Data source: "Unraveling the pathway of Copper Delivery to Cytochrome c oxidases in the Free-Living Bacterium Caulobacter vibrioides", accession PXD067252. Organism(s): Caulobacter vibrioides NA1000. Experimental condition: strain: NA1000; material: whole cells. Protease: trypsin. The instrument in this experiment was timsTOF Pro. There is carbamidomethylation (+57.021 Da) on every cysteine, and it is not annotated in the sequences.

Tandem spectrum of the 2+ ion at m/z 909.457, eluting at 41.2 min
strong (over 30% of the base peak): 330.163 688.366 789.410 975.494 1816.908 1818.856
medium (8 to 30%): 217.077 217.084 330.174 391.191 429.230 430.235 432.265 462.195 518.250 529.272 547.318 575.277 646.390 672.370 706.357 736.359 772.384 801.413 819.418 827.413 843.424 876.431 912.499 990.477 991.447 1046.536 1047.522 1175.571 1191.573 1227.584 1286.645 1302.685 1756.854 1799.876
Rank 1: TDLVTNQAWTLIDN[+0.9840]GR
Confidence: 85%
Calculated mass: 1816.8955 Da; Bonds covered: 9 of 15; Taxon: Caulobacter vibrioides; Neutral mass: 1816.899 Da
Marked peaks: y7 789.410, y6 688.366, y8 975.494, b3 330.163, y4 462.195, b7 772.384, y5 575.277, b8 843.424, b2 217.084, y14++ 801.413, y9 1046.536, b4 429.230, y13-NH3++ 736.359